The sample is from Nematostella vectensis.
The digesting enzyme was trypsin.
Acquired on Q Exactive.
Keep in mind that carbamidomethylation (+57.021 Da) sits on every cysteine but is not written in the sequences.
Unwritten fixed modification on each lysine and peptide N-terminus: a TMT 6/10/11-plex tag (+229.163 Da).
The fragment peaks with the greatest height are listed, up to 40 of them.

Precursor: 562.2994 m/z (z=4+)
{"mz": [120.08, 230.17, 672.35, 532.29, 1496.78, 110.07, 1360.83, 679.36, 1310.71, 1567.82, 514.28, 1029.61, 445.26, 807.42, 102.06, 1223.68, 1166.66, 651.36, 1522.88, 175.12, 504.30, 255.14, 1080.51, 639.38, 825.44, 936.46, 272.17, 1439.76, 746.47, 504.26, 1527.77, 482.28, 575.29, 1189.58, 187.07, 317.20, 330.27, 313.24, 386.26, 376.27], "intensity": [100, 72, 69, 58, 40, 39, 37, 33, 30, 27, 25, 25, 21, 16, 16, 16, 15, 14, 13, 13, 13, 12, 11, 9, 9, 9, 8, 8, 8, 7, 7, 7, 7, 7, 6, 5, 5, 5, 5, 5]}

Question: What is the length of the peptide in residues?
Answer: The peptide has 17 residues.

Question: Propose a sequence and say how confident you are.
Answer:
- SQSFAGESGHKPATMPR: 0.99

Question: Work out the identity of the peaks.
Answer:
175.12 → y1 +R
272.17 → y2 +P
504.26 → y4 +TM
575.29 → y5 +A
672.35 → y6 +P
1029.61 → y7 +K
1166.66 → y8 +H
1223.68 → y9 +G
1310.71 → y10 +S
1439.76 → y11 +E
1496.78 → y12 +G
1567.82 → y13 +A
317.20 → b1 +S
445.26 → b2 +Q
532.29 → b3 +S
679.36 → b4 +F
807.42 → b6 +AG
936.46 → b7 +E
1080.51 → b9 +SG
255.14 → y2-NH3
514.28 → b3-H2O
504.30 → a3
651.36 → a4
187.07 → internal GE
639.38 → internal SGHK
102.06 → immonium E
110.07 → immonium H
120.08 → immonium F
230.17 → cleaved tag